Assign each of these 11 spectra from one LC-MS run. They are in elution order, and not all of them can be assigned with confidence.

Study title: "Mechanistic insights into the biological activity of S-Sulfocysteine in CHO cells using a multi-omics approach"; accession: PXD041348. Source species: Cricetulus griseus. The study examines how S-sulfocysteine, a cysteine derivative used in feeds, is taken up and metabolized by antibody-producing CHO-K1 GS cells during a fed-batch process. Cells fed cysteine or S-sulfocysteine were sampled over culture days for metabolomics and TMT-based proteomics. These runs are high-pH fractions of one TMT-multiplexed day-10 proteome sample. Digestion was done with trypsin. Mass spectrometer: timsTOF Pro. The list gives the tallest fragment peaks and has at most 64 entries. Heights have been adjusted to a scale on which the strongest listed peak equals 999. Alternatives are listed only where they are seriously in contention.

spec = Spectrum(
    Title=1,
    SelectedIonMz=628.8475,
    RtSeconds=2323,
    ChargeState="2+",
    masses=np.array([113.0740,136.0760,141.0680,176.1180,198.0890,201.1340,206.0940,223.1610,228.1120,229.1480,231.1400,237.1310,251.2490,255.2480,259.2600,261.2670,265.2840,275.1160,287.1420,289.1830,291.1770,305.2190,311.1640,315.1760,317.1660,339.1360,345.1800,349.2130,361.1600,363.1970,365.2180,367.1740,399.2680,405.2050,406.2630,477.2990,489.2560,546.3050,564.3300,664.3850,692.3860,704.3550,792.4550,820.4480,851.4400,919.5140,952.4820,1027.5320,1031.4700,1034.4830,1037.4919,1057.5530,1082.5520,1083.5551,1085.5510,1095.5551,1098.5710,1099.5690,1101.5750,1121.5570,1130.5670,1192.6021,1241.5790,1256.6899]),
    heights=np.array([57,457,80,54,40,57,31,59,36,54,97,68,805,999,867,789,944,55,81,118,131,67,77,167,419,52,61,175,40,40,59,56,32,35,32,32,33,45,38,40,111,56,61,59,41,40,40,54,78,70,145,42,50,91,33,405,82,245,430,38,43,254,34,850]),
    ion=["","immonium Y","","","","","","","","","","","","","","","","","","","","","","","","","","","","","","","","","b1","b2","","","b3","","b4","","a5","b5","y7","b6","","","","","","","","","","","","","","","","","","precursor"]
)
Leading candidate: [+304.2071]-TASQQVYR
Match confidence: probable
Lower-ranked matches: none
PTMs: a TMTpro tag on the N-terminus
Precursor error: -3.3 ppm
Source protein: Zona occludens protein 1 (Tjp1, A0A8C2QDQ7)
Position in protein: 917-924
Protein's organism: Cricetulus griseus
Order not shown by the fragments: Y7-R8

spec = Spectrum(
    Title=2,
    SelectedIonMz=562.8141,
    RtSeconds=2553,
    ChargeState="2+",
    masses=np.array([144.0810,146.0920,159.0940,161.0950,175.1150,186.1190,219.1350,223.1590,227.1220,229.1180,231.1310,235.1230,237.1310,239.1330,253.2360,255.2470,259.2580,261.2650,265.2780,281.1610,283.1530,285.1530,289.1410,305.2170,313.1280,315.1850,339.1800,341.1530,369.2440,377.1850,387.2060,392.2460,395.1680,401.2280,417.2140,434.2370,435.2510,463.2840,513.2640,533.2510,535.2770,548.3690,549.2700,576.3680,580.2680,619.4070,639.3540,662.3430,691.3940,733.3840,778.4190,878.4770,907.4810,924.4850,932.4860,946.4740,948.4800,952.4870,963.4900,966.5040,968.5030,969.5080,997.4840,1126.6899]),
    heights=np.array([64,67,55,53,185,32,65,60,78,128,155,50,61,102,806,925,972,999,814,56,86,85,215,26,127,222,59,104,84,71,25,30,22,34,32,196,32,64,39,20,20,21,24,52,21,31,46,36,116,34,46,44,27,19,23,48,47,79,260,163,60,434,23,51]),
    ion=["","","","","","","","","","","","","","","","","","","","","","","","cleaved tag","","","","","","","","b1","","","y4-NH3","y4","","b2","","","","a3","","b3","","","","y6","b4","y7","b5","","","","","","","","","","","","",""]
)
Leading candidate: [+304.2071]-SALDSTAR
Match confidence: probable
Lower-ranked matches: none
PTMs: a TMTpro tag on the N-terminus
Precursor error: -1.9 ppm
Source protein: FAM3 metabolism regulating signaling molecule C (Fam3c, G3IDN7)
Position in protein: 42-49
Protein's organism: Cricetulus griseus
Order not shown by the fragments: T6-R8

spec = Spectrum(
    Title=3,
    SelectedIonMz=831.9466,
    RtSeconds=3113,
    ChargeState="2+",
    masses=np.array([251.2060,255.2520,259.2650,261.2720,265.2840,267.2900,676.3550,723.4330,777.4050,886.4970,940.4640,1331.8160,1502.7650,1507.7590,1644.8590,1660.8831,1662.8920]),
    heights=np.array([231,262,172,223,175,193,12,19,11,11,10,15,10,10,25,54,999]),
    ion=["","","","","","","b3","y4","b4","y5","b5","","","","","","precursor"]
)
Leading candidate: [+304.2071]-ENQTYGTNK[+304.2071]
Match confidence: probable
Lower-ranked matches: none
PTMs: a TMTpro tag on the N-terminus and a TMTpro tag on K9
Precursor error: -5.0 ppm
Source protein: Kinesin-like protein (Kif23, G3H3R6)
Position in protein: 390-398
Protein's organism: Cricetulus griseus
Order not shown by the fragments: E1-Q3, G6-K9

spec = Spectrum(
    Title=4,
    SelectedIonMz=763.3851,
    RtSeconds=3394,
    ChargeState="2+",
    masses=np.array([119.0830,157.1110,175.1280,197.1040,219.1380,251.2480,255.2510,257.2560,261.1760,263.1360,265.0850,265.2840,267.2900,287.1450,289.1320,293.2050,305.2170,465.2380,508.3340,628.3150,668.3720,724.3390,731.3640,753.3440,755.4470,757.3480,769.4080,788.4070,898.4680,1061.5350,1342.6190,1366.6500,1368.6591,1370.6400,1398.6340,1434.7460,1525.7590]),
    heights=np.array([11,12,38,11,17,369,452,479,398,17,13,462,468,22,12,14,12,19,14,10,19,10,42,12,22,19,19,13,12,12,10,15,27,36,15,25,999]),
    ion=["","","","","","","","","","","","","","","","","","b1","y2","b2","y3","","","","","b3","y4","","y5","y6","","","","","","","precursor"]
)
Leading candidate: [+304.2071]-C[+57.0215]YETC[+57.0215]GK[+304.2071]
Match confidence: probable
Lower-ranked matches: none
PTMs: a TMTpro tag on the N-terminus, carbamidomethylation on C1, carbamidomethylation on C5 and a TMTpro tag on K7
Precursor error: -0.3 ppm
Order not shown by the fragments: G6-K7

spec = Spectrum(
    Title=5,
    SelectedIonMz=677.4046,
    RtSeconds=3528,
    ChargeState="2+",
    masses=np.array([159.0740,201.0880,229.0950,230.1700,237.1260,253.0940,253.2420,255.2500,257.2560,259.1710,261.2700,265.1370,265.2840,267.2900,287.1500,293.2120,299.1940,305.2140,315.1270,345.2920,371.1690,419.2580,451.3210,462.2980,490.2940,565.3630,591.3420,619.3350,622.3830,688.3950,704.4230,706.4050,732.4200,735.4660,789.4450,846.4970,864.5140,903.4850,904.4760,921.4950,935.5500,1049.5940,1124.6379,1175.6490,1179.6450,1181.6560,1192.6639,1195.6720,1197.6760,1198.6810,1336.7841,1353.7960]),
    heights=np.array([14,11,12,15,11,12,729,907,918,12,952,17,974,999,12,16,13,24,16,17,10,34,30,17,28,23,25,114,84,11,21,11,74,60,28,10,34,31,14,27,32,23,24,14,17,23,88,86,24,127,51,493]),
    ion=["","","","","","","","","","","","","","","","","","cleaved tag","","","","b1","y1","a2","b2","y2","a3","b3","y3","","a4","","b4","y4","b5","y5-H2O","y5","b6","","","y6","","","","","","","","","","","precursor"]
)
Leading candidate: [+304.2071]-NAEIGNK[+304.2071]
Match confidence: probable
Lower-ranked matches: none
PTMs: a TMTpro tag on the N-terminus and a TMTpro tag on K7
Precursor error: +2.8 ppm
Order not shown by the fragments: none

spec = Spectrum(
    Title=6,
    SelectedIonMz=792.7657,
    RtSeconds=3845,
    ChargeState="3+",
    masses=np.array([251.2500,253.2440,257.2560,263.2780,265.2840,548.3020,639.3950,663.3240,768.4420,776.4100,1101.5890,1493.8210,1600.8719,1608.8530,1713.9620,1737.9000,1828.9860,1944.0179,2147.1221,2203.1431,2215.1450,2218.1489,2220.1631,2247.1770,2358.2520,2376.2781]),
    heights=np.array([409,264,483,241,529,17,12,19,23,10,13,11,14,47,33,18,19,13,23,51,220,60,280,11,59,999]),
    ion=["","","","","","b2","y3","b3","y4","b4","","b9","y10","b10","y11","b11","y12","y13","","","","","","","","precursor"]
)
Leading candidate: [+304.2071]-QDDLGK[+304.2071]GGNDESTK[+304.2071]
Match confidence: probable
Lower-ranked matches: none
PTMs: a TMTpro tag on the N-terminus, a TMTpro tag on K6 and a TMTpro tag on K14
Precursor error: +0.1 ppm
Source protein: Superoxide dismutase [Cu-Zn] (Sod1, A0A8C2MAH9)
Position in protein: 124-137
Protein's organism: Cricetulus griseus
Order not shown by the fragments: G5-N9, S12-K14

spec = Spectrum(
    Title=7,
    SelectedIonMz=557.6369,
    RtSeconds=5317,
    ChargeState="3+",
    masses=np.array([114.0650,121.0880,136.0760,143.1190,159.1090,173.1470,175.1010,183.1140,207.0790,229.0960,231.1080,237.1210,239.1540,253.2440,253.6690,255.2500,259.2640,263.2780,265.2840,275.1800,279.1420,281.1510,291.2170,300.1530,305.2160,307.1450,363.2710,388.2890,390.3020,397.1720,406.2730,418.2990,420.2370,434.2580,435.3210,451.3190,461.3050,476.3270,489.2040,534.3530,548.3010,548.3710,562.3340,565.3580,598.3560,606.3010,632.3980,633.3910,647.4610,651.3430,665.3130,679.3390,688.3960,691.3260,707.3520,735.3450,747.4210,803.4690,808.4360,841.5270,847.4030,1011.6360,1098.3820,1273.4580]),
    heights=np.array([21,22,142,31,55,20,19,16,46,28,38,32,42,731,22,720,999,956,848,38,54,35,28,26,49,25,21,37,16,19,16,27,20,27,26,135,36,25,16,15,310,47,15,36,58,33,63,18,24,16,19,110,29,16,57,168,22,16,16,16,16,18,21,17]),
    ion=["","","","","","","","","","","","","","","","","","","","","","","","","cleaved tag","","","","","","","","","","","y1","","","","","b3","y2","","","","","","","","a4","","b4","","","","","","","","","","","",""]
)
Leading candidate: [+304.2071]-AGDMLEDSPK[+304.2071]
Match confidence: probable
Lower-ranked matches: none
PTMs: a TMTpro tag on the N-terminus and a TMTpro tag on K10
Precursor error: +2.8 ppm
Order not shown by the fragments: A1-D3, L5-S8

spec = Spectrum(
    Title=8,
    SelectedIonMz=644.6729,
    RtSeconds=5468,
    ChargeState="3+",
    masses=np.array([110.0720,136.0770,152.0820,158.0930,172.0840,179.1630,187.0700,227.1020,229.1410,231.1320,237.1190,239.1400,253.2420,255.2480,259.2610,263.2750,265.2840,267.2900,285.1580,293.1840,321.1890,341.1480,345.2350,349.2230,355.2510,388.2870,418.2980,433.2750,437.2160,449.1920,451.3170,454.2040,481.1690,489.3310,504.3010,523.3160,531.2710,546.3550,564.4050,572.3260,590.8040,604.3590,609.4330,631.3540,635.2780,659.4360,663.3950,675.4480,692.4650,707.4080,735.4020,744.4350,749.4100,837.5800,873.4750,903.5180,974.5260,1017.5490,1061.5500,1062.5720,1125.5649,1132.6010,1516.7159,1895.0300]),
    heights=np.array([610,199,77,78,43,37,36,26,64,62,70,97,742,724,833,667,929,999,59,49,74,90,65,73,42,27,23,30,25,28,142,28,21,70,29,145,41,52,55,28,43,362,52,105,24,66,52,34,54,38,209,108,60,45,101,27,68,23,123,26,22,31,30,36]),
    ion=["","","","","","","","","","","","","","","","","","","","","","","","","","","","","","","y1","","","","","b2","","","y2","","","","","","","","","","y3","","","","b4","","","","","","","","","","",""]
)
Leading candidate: [+304.2071]-FAPENM[+15.9949]DDQIK[+304.2071]
Match confidence: probable
Lower-ranked matches: none
PTMs: a TMTpro tag on the N-terminus, oxidation on M6 and a TMTpro tag on K11
Precursor error: +0.7 ppm
Order not shown by the fragments: F1-A2, P3-E4, N5-D8
Probable co-eluting peptide: [+304.2071]-LADMHSTEISLQQR, charge 3, m/z 645.01; its peaks: b2 489.3310, b3 604.3590, b4 735.4020, y6 744.4350, y7 873.4750, y8 974.5260, y9 1061.5500

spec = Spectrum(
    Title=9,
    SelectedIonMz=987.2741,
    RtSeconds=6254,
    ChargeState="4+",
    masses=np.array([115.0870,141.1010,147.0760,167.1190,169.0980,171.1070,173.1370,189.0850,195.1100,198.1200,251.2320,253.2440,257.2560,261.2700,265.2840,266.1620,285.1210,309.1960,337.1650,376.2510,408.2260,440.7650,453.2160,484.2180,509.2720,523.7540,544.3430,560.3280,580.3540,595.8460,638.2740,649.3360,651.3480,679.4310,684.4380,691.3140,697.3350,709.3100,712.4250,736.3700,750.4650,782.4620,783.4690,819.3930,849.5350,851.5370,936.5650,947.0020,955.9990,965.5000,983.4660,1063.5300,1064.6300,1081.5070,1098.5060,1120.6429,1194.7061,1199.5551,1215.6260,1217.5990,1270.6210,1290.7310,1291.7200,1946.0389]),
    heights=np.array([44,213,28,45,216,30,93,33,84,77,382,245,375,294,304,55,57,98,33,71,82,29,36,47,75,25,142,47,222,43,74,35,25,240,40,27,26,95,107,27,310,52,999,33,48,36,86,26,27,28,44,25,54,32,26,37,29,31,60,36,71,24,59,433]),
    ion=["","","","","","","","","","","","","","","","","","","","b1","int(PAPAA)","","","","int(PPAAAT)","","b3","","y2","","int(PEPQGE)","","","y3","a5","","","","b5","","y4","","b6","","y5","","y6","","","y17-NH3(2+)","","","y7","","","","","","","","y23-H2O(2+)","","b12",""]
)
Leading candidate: [+304.2071]-APAPAAPPAAATPEPQGEAPPAAATASSEQSVAVK[+304.2071]E
Match confidence: probable
Lower-ranked matches: none
PTMs: a TMTpro tag on the N-terminus and a TMTpro tag on K35
Precursor error: +1.4 ppm
Source protein: Brain abundant, membrane attached signal protein 1 (LOC113833947, A0A8C2LTY0)
Position in protein: 197-232
Protein's organism: Cricetulus griseus
Order not shown by the fragments: P2-A3, P4-A5, P7-T12, P13-E29, K35-E36

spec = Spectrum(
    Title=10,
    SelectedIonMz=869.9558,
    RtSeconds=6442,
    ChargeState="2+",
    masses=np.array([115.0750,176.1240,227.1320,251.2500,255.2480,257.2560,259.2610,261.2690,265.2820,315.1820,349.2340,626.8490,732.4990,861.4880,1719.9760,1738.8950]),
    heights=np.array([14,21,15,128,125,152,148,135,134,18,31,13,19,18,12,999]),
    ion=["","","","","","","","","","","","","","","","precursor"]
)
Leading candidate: [+304.2071]-MEAQDVTSVIDAR
Match confidence: possible
Lower-ranked matches: none

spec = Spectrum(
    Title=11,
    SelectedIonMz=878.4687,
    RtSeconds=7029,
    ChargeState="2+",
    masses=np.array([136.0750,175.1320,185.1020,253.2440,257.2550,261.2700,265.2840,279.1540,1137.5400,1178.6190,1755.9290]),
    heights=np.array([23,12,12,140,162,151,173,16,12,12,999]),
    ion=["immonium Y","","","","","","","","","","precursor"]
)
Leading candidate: [+304.2071]-QYETLSEMVVPR
Match confidence: possible
Lower-ranked matches: none